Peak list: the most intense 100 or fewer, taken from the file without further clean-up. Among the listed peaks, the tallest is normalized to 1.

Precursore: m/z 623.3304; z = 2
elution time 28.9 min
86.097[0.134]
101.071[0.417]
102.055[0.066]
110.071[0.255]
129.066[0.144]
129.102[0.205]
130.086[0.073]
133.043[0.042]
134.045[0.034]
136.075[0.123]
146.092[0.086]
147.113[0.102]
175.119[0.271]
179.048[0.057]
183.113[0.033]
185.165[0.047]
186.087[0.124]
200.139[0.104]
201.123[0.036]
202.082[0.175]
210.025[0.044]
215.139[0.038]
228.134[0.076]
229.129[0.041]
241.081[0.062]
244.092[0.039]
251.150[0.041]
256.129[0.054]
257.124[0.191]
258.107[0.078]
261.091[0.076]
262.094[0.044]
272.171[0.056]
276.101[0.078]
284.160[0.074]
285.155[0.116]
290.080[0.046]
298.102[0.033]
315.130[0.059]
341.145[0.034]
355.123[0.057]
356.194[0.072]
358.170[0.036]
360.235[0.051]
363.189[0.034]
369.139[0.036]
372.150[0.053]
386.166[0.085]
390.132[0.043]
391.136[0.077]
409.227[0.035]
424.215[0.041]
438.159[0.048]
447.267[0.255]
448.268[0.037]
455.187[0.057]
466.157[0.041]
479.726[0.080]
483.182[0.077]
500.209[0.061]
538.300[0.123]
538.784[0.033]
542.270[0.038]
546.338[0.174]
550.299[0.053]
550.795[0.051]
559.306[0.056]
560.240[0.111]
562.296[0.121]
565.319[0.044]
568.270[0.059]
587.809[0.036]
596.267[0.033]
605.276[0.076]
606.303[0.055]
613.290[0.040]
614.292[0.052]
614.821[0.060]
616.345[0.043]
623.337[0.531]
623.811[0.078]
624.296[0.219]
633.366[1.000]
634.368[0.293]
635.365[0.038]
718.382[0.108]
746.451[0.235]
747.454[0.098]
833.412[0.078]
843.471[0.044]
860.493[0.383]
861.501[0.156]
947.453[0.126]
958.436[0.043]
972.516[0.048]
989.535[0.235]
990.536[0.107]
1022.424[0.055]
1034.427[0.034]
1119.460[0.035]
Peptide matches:
* AGQENISVSK[Carbamidomethyl]R (prob. 90%)
Mods: carbamidomethylation on K10; Monoisotopic mass: 1244.6473 Da; Explained intensity: 55%; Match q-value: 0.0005; Protein match: Sodium/potassium-transporting ATPase subunit alpha-2 (Atp1a2, Q6PIE5); Species: Mus musculus; Measured neutral mass: 1244.646 Da; Order taken from the database: none
Identified fragments:
L/I immonium	86.097
a2+	101.071
E immonium	102.055
b2+	129.066
y1+	175.119
internal IS-H2O	183.113
internal GQ	186.087
internal NI-CO	200.139
internal IS	201.123
internal NI	228.134
a3+	229.129
internal EN	244.092
b3+	257.124
internal QE	258.107
internal GQE	315.130
a4+	358.170
y2+	360.235
b4-NH3+	369.139
internal QEN	372.150
b4+	386.166
y3+	447.267
y3+ isotope	448.268
b5-NH3+	483.182
b5+	500.209
y4+	546.338
y9-H2O++	550.299
y9-H2O++ isotope	550.795
y9++	559.306
y10++	587.809
b6-NH3+	596.267
b6+	613.290
prec-NH3++	614.821
y5-NH3+	616.345
y5+	633.366
y5+ isotope	634.368
y6+	746.451
y6+ isotope	747.454
y7-NH3+	843.471
y7+	860.493
y7+ isotope	861.501
y8-NH3+	972.516
y8+	989.535
y8+ isotope	990.536

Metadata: Sample from Mus musculus. Sample details: genotype: wild type. enzyme=trypsin. The spectra come from Q Exactive Plus, and fragmentation was by HCD.